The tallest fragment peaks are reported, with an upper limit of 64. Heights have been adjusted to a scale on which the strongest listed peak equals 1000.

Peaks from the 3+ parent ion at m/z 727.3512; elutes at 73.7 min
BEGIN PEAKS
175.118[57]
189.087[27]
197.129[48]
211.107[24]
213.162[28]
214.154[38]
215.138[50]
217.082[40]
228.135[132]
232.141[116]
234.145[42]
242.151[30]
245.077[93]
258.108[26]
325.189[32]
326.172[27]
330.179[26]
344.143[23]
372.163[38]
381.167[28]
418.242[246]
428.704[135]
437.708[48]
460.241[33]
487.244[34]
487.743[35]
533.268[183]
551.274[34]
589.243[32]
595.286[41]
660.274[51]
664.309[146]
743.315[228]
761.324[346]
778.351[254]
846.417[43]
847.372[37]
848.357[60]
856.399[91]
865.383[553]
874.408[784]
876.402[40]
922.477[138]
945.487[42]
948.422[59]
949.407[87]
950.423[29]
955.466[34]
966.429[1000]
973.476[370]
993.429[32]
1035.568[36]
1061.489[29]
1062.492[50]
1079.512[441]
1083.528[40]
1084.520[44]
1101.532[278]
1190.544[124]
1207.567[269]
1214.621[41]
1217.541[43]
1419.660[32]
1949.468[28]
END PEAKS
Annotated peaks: y9 (966.429); b8 (874.408); y8 (865.383); y10 (1079.512); b9 (973.476); b7 (761.324); b10 (1101.532); y11 (1207.567); y7 (778.351); y4 (418.242); b7-18 (743.315); y5 (533.268); y6 (664.309); b8-18(2+) (428.704); internal VQ (228.135); y11-17 (1190.544); y2 (232.141); b8-18 (856.399); y9-17 (949.407); y8-17 (848.357); y9-18 (948.422); y1 (175.118); b6 (660.274); internal TL (215.138); y10-17 (1062.492); internal TL-18 (197.129); b8(2+) (437.708); b10-17 (1084.520); a8 (846.417); a9 (945.487); b11 (1214.621); y11-18(2+) (595.286); b10-18 (1083.528); internal QI-28 (214.154); b7-18(2+) (372.163); y8-18 (847.372); b9(2+) M+1 (487.743); b9-18 (955.466); b10(2+) (551.274); b9(2+) (487.244); b5 (589.243); internal QI (242.151); internal LV (213.162); b7(2+) (381.167); internal TS (189.087)
Possible identities: {"KAC[Carbamidomethyl]NDATLVQITSNMDSVGR": "99%"}
Mods: carbamidomethylation on C3; Chemical formula: C87H150N28O33S2; Theoretical neutral mass: 2179.0362 Da; Mass error: -2.0 ppm; Cleavages seen: 14 of 19; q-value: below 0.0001; Protein: Guanine nucleotide-binding protein subunit beta-4 (GNB4, Q9HAV0); Species: Homo sapiens; Residues the ladder does not order: K1-D5, S17-V18

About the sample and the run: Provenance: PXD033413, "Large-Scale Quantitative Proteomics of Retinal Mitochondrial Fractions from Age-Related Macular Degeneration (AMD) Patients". The sample derives from Homo sapiens. Sample conditions: material: retinal pigment epithelium, organelle-enriched fraction; clinical group: early AMD (Minnesota Grading System stage 2). Digestion of the proteins employed trypsin. Instrument | Orbitrap Fusion Lumos.